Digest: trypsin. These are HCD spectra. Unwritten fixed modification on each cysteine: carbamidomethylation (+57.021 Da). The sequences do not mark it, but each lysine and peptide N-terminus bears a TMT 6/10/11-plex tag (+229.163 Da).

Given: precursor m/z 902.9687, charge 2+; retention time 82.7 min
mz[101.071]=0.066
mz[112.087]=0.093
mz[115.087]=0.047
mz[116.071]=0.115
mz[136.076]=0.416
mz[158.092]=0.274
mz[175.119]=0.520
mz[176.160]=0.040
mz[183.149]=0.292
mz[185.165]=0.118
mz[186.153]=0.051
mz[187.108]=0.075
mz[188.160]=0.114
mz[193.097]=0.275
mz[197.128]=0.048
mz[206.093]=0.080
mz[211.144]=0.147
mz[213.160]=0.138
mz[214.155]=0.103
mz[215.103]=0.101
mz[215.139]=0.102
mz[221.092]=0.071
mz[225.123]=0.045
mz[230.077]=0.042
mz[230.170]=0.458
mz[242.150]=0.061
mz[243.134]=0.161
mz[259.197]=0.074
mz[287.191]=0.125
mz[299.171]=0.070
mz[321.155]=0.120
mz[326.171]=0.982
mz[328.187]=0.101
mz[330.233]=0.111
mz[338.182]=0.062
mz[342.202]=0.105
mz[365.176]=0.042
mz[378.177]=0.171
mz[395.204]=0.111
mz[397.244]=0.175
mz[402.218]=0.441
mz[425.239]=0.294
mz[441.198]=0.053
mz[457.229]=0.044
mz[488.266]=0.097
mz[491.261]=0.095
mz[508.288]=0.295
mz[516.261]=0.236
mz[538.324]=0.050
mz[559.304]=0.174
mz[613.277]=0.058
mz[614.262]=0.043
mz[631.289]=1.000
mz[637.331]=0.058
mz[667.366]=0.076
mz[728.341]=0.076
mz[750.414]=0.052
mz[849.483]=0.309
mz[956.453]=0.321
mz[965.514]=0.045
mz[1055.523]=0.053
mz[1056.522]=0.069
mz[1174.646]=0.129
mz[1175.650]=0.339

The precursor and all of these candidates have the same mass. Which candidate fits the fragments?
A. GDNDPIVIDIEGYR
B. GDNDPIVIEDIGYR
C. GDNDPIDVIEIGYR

Choice C (GDNDPIDVIEIGYR). Matched fragment ions of the b and y series: 10 for A, 10 for B and 15 for C.

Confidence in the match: confident, 99%
Fragment matches:
112.087 immonium R-NH3
136.076 immonium Y
158.092 y1-NH3
175.119 y1
183.149 internal-PI-CO
185.165 internal-VI-CO
187.108 internal-DV-CO
193.097 internal-GY-CO
211.144 internal-PI
213.160 internal-VI
215.103 internal-DV
215.139 internal-IE-CO
221.092 internal-GY
225.123 internal-IE-H2O
230.077 internal-DN
230.170 tag ion
243.134 internal-IE
259.197 a1
287.191 b1
321.155 y2-NH3
326.171 internal-DPI
328.187 internal-IDV
338.182 y2
342.202 internal-VIE
378.177 y3-NH3
395.204 y3
402.218 b2
425.239 internal-PIDV
441.198 internal-DPID
457.229 internal-DVIE
488.266 a3
491.261 y4-NH3
508.288 y4
516.261 b3
538.324 internal-PIDVI
613.277 b4-H2O
614.262 b4-NH3
631.289 b4
637.331 y5
667.366 internal-PIDVIE
728.341 b5
750.414 y6
849.483 y7
956.453 b7
1055.523 b8
1056.522 b8 M+1
1174.646 y10